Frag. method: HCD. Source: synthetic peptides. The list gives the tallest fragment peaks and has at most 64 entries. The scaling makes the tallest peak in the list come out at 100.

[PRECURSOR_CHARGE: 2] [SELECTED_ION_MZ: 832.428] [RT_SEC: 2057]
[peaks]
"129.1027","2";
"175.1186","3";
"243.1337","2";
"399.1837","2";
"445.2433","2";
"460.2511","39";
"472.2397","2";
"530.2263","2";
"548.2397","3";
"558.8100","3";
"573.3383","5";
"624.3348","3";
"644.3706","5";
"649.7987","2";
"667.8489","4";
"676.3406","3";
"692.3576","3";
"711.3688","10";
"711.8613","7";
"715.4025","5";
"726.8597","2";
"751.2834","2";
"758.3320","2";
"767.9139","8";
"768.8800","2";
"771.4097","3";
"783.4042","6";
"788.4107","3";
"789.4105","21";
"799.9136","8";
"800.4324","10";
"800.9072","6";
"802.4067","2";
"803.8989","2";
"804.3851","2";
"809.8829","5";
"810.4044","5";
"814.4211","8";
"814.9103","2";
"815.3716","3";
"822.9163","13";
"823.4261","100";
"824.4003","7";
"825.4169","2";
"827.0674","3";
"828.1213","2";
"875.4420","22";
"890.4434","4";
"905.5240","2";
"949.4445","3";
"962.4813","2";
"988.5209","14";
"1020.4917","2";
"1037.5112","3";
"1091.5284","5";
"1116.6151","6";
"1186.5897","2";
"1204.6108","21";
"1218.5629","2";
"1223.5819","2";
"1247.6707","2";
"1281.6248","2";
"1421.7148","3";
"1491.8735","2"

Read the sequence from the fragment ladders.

The precursor, m/z 832.428 with charge state 2+, has neutral mass 1662.841 Da.

For the y series, read from the C-terminus and start from water plus a proton (19.018):
y1 175.1186: +156.1008 = R
y ion 460.2511: +285.1325 = a gap, perhaps E + R, or V + W
y ion 573.3383: +113.0872 = L/I
y ion 644.3706: +71.0323 = A
y ion 715.4025: +71.0319 = A
y ion 875.4420: +160.0395 = C(+57.02)
y ion 988.5209: +113.0789 = L/I
y ion 1116.6151: +128.0942 = K
y ion 1247.6707: +131.0556 = M
y ion 1421.7148: +174.0441 = a gap consistent with S + S
Last y -> MH+ (whole peptide): 242.13 = a gap, perhaps E + L/I, or K + N

b ladder, starting at 1.007 for a proton, read from the N-terminus:
b2 243.1337: +242.1264 = a gap, perhaps E + L/I, or K + N
b ion 548.2397: +305.1060 = unidentified residues
b ion 676.3406: +128.1009 = K
b ion 789.4105: +113.0699 = L/I
b ion 949.4445: +160.0340 = C(+57.02)
b ion 1020.4917: +71.0472 = A
b ion 1091.5284: +71.0367 = A
b ion 1204.6108: +113.0824 = L/I

Sequence with mass gaps: [242.1264][174.0441]MKLC[Carbamidomethyl]AAL[285.1325]R. Each L may be isoleucine.

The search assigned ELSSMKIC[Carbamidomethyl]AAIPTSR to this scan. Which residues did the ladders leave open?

242.1264 = EL (calculated 242.127)
174.0441 = SS (calculated 174.064)
285.1325 = PTS (calculated 285.132)
Peptide mass: 1662.843 Da (calculated).

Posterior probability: 99%
Ion assignments: 175.1186 y1 | 243.1337 b2 | 399.1837 b4-H2O | 460.2511 y4 | 530.2263 b5-H2O | 548.2397 b5 | 558.8100 y10++ | 573.3383 y5 | 624.3348 y11++ | 644.3706 y6 | 667.8489 y12++ | 676.3406 b6 | 711.3688 y13++ | 715.4025 y7 | 767.9139 y14++ | 771.4097 b7-H2O | 789.4105 b7 | 823.4261 p-H2O++ | 875.4420 y8 | 949.4445 b8 | 988.5209 y9 | 1020.4917 b9 | 1091.5284 b10 | 1116.6151 y10 | 1186.5897 b11-H2O | 1204.6108 b11 | 1247.6707 y11 | 1421.7148 y13